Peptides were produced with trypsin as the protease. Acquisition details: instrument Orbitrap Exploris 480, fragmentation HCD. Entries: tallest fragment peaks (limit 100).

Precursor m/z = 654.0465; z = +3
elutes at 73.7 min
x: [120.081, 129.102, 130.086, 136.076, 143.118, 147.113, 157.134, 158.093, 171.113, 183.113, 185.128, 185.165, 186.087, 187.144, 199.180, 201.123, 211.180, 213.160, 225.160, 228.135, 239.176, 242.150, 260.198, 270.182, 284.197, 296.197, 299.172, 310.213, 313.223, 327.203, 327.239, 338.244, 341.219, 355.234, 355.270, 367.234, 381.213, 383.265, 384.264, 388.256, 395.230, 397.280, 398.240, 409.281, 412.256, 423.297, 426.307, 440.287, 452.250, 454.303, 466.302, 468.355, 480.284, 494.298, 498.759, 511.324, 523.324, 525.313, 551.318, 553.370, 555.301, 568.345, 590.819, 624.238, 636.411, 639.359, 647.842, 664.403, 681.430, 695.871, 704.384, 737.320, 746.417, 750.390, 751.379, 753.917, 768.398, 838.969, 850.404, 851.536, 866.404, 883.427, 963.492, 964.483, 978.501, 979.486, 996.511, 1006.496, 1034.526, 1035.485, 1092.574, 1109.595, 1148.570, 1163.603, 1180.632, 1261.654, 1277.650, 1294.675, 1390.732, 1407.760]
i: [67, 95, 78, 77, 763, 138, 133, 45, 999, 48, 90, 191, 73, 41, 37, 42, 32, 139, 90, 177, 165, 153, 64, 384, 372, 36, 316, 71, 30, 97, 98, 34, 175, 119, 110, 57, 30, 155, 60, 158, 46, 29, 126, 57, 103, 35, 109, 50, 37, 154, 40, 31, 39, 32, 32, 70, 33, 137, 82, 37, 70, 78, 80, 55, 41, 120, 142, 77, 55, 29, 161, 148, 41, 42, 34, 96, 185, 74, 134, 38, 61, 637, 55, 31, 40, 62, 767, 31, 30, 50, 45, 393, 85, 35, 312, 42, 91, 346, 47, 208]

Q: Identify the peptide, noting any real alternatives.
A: VALGLVLNALIDENHGAIK
Match confidence: 99%
Also possible: nothing close

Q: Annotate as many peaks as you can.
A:
171.113,b2
996.511,y9
143.118,a2
883.427,y8
1109.595,y10
270.182,GLV internal
284.197,b3
1294.675,y12
299.172,LNA internal
1180.632,y11
1407.760,y13
185.165,LV-CO internal
768.398,y7
228.135,LN internal
341.219,b4
704.384,y13++
388.256,y4
383.265,LGLV internal
454.303,b5
242.150,ALG internal
647.842,y12++
213.160,LV internal
147.113,y1
525.313,y5
157.134,AL-CO internal
398.240,VLNA internal
639.359,y6
355.234,ALGL internal
426.307,a5
412.256,LNAL internal
327.203,VLN internal
753.917,y14++
129.102,y1-H2O
1277.650,y12-NH3
185.128,AL internal
590.819,y11++
130.086,y1-NH3
838.969,y16++
186.087,NA internal
555.301,y10++
260.198,y2
979.486,y9-NH3
866.404,y8-NH3
440.287,LVLN internal
1390.732,y13-NH3
1092.574,y10-NH3
158.093,NA-CO internal
750.390,y7-H2O
978.501,y9-H2O
851.536,b9
553.370,b6
1163.603,y11-NH3
751.379,y7-NH3
498.759,y9++
313.223,y3-H2O
695.871,y13-NH3++

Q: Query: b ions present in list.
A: b2, b3, b4, b5, b6 and b9.

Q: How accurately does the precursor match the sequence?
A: The theoretical m/z is 654.0457, which gives an error of +1.2 ppm.